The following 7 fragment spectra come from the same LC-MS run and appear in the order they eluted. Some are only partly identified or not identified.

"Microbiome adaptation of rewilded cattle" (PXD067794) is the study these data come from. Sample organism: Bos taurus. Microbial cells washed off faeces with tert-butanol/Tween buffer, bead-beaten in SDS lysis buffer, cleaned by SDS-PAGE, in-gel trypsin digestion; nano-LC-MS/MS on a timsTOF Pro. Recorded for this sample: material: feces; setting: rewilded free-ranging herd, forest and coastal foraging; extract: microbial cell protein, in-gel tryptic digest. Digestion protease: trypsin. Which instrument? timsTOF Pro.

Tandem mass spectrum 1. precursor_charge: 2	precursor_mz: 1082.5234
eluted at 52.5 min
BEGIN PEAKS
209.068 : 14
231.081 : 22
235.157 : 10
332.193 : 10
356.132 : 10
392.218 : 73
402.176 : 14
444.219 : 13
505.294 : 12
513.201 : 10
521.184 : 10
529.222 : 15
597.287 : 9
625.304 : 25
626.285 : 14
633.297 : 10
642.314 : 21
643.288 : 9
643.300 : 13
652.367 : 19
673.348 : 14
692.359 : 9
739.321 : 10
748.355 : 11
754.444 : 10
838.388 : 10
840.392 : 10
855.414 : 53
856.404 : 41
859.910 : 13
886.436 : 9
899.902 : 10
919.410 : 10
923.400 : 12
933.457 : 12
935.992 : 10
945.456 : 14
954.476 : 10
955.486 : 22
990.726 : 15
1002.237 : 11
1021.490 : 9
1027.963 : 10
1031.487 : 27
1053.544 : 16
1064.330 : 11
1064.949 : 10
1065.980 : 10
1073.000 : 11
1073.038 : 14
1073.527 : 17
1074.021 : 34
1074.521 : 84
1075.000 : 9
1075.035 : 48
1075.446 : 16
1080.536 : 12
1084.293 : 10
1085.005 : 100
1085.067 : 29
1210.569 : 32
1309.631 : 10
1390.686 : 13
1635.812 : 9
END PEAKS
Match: LGEDNINVVEGNEQ[Deamidated]FISASK [45%] / LGEDNINVVEGN[Deamidated]EQFISASK [30%]
Measured neutral mass: 2163.032 Da
Peaks accounted for under the best match:
BEGIN PEAKS
209.068 : 14 ?
231.081 : 22 ?
235.157 : 10 ?
332.193 : 10 ?
356.132 : 10 ?
392.218 : 73 y4
402.176 : 14 ?
444.219 : 13 ?
505.294 : 12 y5
513.201 : 10 ?
521.184 : 10 ?
529.222 : 15 b5
597.287 : 9 ?
625.304 : 25 ?
626.285 : 14 ?
633.297 : 10 ?
642.314 : 21 b6
643.288 : 9 ?
643.300 : 13 ?
652.367 : 19 y6
673.348 : 14 ?
692.359 : 9 ?
739.321 : 10 b7-17
748.355 : 11 ?
754.444 : 10 ?
838.388 : 10 b8-17
840.392 : 10 ?
855.414 : 53 b8
856.404 : 41 ?
859.910 : 13 ?
886.436 : 9 ?
899.902 : 10 ?
919.410 : 10 ?
923.400 : 12 ?
933.457 : 12 ?
935.992 : 10 ?
945.456 : 14 ?
954.476 : 10 b9
955.486 : 22 ?
990.726 : 15 ?
1002.237 : 11 ?
1021.490 : 9 ?
1027.963 : 10 ?
1031.487 : 27 ?
1053.544 : 16 ?
1064.330 : 11 ?
1064.949 : 10 ?
1065.980 : 10 ?
1073.000 : 11 ?
1073.038 : 14 ?
1073.527 : 17 prec-18^2
1074.021 : 34 prec-17^2
1074.521 : 84 prec-17^2 13C
1075.000 : 9 ?
1075.035 : 48 ?
1075.446 : 16 ?
1080.536 : 12 ?
1084.293 : 10 ?
1085.005 : 100 ?
1085.067 : 29 ?
1210.569 : 32 y11
1309.631 : 10 y12
1390.686 : 13 y13-18
1635.812 : 9 y15
END PEAKS

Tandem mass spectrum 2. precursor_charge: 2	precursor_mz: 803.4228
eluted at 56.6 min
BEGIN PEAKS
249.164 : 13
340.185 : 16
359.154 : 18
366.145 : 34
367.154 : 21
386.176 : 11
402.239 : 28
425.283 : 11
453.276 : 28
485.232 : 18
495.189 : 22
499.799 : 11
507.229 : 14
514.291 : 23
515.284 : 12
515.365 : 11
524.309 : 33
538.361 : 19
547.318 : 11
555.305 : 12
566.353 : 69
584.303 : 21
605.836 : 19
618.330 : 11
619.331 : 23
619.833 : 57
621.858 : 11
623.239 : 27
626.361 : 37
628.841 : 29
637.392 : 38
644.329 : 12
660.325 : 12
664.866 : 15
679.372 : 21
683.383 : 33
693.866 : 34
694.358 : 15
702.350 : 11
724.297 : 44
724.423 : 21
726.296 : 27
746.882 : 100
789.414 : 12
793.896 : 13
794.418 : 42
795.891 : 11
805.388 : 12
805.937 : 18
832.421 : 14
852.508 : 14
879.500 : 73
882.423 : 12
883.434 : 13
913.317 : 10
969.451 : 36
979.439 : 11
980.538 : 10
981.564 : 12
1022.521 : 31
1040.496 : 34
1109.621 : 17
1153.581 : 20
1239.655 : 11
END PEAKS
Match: unassigned
Measured neutral mass: 1604.831 Da

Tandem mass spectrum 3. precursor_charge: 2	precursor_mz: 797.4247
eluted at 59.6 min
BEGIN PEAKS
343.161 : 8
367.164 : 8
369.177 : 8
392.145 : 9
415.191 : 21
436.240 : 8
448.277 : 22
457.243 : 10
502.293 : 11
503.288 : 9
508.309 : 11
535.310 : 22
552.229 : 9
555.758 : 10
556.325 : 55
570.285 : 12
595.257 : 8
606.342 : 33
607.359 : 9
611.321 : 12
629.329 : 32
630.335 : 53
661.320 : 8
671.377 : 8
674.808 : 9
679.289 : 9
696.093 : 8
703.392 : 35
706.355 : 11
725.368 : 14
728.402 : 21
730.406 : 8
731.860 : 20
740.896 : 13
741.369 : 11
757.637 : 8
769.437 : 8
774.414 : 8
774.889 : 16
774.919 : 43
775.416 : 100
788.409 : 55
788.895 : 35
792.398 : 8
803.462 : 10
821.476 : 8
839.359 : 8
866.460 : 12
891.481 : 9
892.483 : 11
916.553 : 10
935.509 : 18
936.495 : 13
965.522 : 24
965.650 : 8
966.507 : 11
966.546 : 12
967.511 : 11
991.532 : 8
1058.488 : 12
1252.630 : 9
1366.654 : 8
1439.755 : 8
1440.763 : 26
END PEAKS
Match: [Carbamidomethyl]-PPYTIVYFPVQGR [90%]
Mass error: -0.2 ppm
Cleavages seen: 6 of 12
Measured neutral mass: 1592.835 Da
Peaks accounted for:
BEGIN PEAKS
343.161 : 8 ?
367.164 : 8 ?
369.177 : 8 ?
392.145 : 9 ?
415.191 : 21 b3
436.240 : 8 ?
448.277 : 22 ?
457.243 : 10 ?
502.293 : 11 ?
503.288 : 9 ?
508.309 : 11 ?
535.310 : 22 ?
552.229 : 9 ?
555.758 : 10 ?
556.325 : 55 y5
570.285 : 12 ?
595.257 : 8 ?
606.342 : 33 ?
607.359 : 9 ?
611.321 : 12 b5-18
629.329 : 32 b5
630.335 : 53 ?
661.320 : 8 ?
671.377 : 8 ?
674.808 : 9 ?
679.289 : 9 ?
696.093 : 8 ?
703.392 : 35 y6
706.355 : 11 ?
725.368 : 14 ?
728.402 : 21 b6
730.406 : 8 ?
731.860 : 20 ?
740.896 : 13 ?
741.369 : 11 ?
757.637 : 8 ?
769.437 : 8 ?
774.414 : 8 ?
774.889 : 16 ?
774.919 : 43 ?
775.416 : 100 ?
788.409 : 55 prec-18^2
788.895 : 35 ?
792.398 : 8 ?
803.462 : 10 ?
821.476 : 8 ?
839.359 : 8 ?
866.460 : 12 y7
891.481 : 9 ?
892.483 : 11 ?
916.553 : 10 ?
935.509 : 18 ?
936.495 : 13 ?
965.522 : 24 y8
965.650 : 8 ?
966.507 : 11 ?
966.546 : 12 ?
967.511 : 11 ?
991.532 : 8 ?
1058.488 : 12 ?
1252.630 : 9 ?
1366.654 : 8 ?
1439.755 : 8 y12
1440.763 : 26 ?
END PEAKS

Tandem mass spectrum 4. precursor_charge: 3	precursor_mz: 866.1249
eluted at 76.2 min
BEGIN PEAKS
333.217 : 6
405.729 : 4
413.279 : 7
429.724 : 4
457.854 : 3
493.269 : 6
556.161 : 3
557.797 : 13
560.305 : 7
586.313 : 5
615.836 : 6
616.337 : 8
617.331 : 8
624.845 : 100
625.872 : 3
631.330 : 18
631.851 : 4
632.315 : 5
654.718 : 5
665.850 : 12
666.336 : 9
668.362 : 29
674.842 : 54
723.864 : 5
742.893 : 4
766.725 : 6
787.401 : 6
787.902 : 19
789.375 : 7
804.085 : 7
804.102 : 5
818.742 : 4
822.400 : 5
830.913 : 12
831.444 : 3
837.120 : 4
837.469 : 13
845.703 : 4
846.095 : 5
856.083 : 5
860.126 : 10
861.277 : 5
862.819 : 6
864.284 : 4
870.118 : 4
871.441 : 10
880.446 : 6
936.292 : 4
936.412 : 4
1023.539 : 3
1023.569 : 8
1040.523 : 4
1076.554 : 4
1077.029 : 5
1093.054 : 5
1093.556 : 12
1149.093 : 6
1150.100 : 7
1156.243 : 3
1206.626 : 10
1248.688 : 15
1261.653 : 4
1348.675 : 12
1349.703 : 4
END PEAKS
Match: SVLLM[Oxidation]KPEAEFSPQSVYN[Deamidated]LLSVK [85%]
Mass error: +0.9 ppm
Cleavages seen: 13 of 22
Protein: Pregnancy zone protein (LOC506828, F1MJK3)
Protein positions: 599-621
Measured neutral mass: 2595.353 Da
Peaks accounted for:
BEGIN PEAKS
333.217 : 6 y3
405.729 : 4 ?
413.279 : 7 b4
429.724 : 4 ?
457.854 : 3 ?
493.269 : 6 b9^2
556.161 : 3 ?
557.797 : 13 b10^2
560.305 : 7 b5
586.313 : 5 ?
615.836 : 6 y11-18^2
616.337 : 8 y11-17^2
617.331 : 8 ?
624.845 : 100 y11^2
625.872 : 3 ?
631.330 : 18 b11^2
631.851 : 4 ?
632.315 : 5 ?
654.718 : 5 ?
665.850 : 12 b12-18^2
666.336 : 9 b12-17^2
668.362 : 29 y12^2
674.842 : 54 b12^2
723.864 : 5 ?
742.893 : 4 ?
766.725 : 6 ?
787.401 : 6 b14^2
787.902 : 19 ?
789.375 : 7 ?
804.085 : 7 y21^3
804.102 : 5 ?
818.742 : 4 ?
822.400 : 5 b15-17^2
830.913 : 12 b15^2
831.444 : 3 ?
837.120 : 4 y22^3
837.469 : 13 y7
845.703 : 4 ?
846.095 : 5 ?
856.083 : 5 ?
860.126 : 10 prec-18^3
861.277 : 5 ?
862.819 : 6 ?
864.284 : 4 ?
870.118 : 4 ?
871.441 : 10 b16-18^2
880.446 : 6 b16^2
936.292 : 4 ?
936.412 : 4 ?
1023.539 : 3 ?
1023.569 : 8 y9
1040.523 : 4 ?
1076.554 : 4 ?
1077.029 : 5 ?
1093.054 : 5 ?
1093.556 : 12 ?
1149.093 : 6 y20^2
1150.100 : 7 ?
1156.243 : 3 ?
1206.626 : 10 ?
1248.688 : 15 y11
1261.653 : 4 b11
1348.675 : 12 b12
1349.703 : 4 ?
END PEAKS

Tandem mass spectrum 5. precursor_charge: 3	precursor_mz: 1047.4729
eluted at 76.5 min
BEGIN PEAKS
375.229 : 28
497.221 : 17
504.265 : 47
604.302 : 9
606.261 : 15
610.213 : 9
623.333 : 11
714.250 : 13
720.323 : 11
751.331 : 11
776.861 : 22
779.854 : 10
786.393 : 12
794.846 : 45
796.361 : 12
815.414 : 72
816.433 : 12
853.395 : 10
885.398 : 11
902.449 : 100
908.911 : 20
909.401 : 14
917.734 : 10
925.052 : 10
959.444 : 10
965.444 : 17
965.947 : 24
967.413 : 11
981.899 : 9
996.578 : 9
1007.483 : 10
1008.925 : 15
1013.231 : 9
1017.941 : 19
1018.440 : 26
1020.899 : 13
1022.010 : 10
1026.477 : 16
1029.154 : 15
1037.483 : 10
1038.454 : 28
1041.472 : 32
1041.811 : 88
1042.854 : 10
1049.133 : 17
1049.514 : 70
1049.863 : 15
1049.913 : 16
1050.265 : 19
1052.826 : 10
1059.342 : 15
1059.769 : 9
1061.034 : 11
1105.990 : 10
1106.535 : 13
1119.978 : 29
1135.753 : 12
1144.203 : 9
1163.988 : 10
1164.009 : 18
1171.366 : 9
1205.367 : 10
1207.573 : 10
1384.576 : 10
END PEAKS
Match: YLGDQDATM[Oxidation]SILDISM[Dioxidation]MTGFSPDVEDLK [25%] / YLGDQDATM[Oxidation]SILDISMM[Dioxidation]TGFSPDVEDLK [15%]
Measured neutral mass: 3139.397 Da
Peaks accounted for under the best match:
BEGIN PEAKS
375.229 : 28 y3
497.221 : 17 ?
504.265 : 47 y4
604.302 : 9 y11^2
606.261 : 15 ?
610.213 : 9 ?
623.333 : 11 ?
714.250 : 13 ?
720.323 : 11 ?
751.331 : 11 y13^2
776.861 : 22 ?
779.854 : 10 ?
786.393 : 12 ?
794.846 : 45 y14^2
796.361 : 12 ?
815.414 : 72 y7
816.433 : 12 ?
853.395 : 10 ?
885.398 : 11 ?
902.449 : 100 y8
908.911 : 20 y16^2
909.401 : 14 ?
917.734 : 10 ?
925.052 : 10 ?
959.444 : 10 ?
965.444 : 17 y17^2
965.947 : 24 y17^2 13C
967.413 : 11 ?
981.899 : 9 ?
996.578 : 9 ?
1007.483 : 10 ?
1008.925 : 15 ?
1013.231 : 9 ?
1017.941 : 19 ?
1018.440 : 26 ?
1020.899 : 13 ?
1022.010 : 10 ?
1026.477 : 16 ?
1029.154 : 15 ?
1037.483 : 10 ?
1038.454 : 28 ?
1041.472 : 32 prec-18^3
1041.811 : 88 prec-18^3 13C
1042.854 : 10 ?
1049.133 : 17 ?
1049.514 : 70 y9
1049.863 : 15 ?
1049.913 : 16 ?
1050.265 : 19 ?
1052.826 : 10 ?
1059.342 : 15 ?
1059.769 : 9 ?
1061.034 : 11 ?
1105.990 : 10 ?
1106.535 : 13 y10
1119.978 : 29 ?
1135.753 : 12 ?
1144.203 : 9 ?
1163.988 : 10 ?
1164.009 : 18 ?
1171.366 : 9 ?
1205.367 : 10 ?
1207.573 : 10 y11
1384.576 : 10 ?
END PEAKS

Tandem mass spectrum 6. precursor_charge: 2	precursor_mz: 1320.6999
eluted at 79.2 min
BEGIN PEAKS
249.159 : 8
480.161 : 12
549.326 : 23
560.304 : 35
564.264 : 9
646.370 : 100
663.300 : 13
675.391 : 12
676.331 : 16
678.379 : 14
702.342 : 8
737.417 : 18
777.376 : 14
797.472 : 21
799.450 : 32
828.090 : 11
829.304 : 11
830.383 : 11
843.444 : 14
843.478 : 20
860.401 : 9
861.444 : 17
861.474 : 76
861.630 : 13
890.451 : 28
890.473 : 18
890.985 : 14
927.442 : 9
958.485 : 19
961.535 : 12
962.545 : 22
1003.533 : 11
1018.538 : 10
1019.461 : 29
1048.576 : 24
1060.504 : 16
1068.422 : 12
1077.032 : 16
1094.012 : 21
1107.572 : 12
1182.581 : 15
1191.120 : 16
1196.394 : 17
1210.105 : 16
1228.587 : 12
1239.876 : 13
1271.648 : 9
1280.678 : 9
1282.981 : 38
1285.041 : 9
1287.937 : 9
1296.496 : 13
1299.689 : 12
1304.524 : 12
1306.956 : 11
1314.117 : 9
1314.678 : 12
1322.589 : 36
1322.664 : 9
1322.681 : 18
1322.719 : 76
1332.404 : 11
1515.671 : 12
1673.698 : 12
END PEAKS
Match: IFGLLESTPPPPDLN[Deamidated]STTIPLNFR [60%]
Measured neutral mass: 2639.385 Da
Peaks accounted for:
BEGIN PEAKS
249.159 : 8 ?
480.161 : 12 ?
549.326 : 23 ?
560.304 : 35 ?
564.264 : 9 ?
646.370 : 100 y5
663.300 : 13 ?
675.391 : 12 ?
676.331 : 16 ?
678.379 : 14 ?
702.342 : 8 ?
737.417 : 18 ?
777.376 : 14 ?
797.472 : 21 ?
799.450 : 32 ?
828.090 : 11 ?
829.304 : 11 ?
830.383 : 11 ?
843.444 : 14 ?
843.478 : 20 b8-18
860.401 : 9 ?
861.444 : 17 ?
861.474 : 76 b8
861.630 : 13 ?
890.451 : 28 ?
890.473 : 18 y16^2
890.985 : 14 ?
927.442 : 9 ?
958.485 : 19 ?
961.535 : 12 y8
962.545 : 22 ?
1003.533 : 11 ?
1018.538 : 10 ?
1019.461 : 29 ?
1048.576 : 24 y9
1060.504 : 16 ?
1068.422 : 12 ?
1077.032 : 16 ?
1094.012 : 21 ?
1107.572 : 12 ?
1182.581 : 15 ?
1191.120 : 16 ?
1196.394 : 17 ?
1210.105 : 16 ?
1228.587 : 12 ?
1239.876 : 13 ?
1271.648 : 9 ?
1280.678 : 9 ?
1282.981 : 38 ?
1285.041 : 9 ?
1287.937 : 9 ?
1296.496 : 13 ?
1299.689 : 12 ?
1304.524 : 12 ?
1306.956 : 11 ?
1314.117 : 9 ?
1314.678 : 12 ?
1322.589 : 36 ?
1322.664 : 9 ?
1322.681 : 18 ?
1322.719 : 76 ?
1332.404 : 11 ?
1515.671 : 12 ?
1673.698 : 12 ?
END PEAKS

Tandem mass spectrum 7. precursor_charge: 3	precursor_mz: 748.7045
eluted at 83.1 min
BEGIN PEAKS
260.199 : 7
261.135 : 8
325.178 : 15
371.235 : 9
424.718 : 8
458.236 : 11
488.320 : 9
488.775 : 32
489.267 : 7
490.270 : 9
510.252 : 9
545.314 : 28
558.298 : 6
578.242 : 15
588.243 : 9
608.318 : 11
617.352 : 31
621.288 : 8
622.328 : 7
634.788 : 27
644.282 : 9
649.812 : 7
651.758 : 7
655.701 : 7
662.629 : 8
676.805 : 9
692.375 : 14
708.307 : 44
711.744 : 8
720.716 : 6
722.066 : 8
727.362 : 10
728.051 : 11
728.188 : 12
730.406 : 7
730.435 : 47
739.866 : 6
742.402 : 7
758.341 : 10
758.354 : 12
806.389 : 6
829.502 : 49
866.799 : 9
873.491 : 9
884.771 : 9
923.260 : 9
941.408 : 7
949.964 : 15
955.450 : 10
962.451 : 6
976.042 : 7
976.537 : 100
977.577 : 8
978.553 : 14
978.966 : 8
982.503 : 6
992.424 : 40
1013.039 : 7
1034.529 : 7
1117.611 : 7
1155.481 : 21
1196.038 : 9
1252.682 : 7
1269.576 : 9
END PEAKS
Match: KLEDDFDEYIM[Oxidation]VIEN[Deamidated]IIK [85%]
Mass error: -0.1 ppm
Cleavages seen: 8 of 17
Protein: Complement C3 (C3, Q2UVX4)
Protein positions: 1551-1568
Measured neutral mass: 2243.092 Da
Peaks accounted for:
BEGIN PEAKS
260.199 : 7 y2
261.135 : 8 ?
325.178 : 15 ?
371.235 : 9 b3
424.718 : 8 ?
458.236 : 11 ?
488.320 : 9 ?
488.775 : 32 y8^2
489.267 : 7 ?
490.270 : 9 ?
510.252 : 9 ?
545.314 : 28 y9^2
558.298 : 6 ?
578.242 : 15 b9^2
588.243 : 9 ?
608.318 : 11 ?
617.352 : 31 y5
621.288 : 8 ?
622.328 : 7 ?
634.788 : 27 b10^2
644.282 : 9 ?
649.812 : 7 ?
651.758 : 7 ?
655.701 : 7 ?
662.629 : 8 ?
676.805 : 9 ?
692.375 : 14 ?
708.307 : 44 b11^2
711.744 : 8 ?
720.716 : 6 ?
722.066 : 8 ?
727.362 : 10 ?
728.051 : 11 ?
728.188 : 12 ?
730.406 : 7 ?
730.435 : 47 y6
739.866 : 6 y12-18^2
742.402 : 7 ?
758.341 : 10 ?
758.354 : 12 ?
806.389 : 6 ?
829.502 : 49 y7
866.799 : 9 ?
873.491 : 9 ?
884.771 : 9 ?
923.260 : 9 ?
941.408 : 7 ?
949.964 : 15 ?
955.450 : 10 ?
962.451 : 6 ?
976.042 : 7 ?
976.537 : 100 y8
977.577 : 8 ?
978.553 : 14 ?
978.966 : 8 ?
982.503 : 6 ?
992.424 : 40 b8
1013.039 : 7 ?
1034.529 : 7 ?
1117.611 : 7 ?
1155.481 : 21 b9
1196.038 : 9 ?
1252.682 : 7 y10
1269.576 : 9 ?
END PEAKS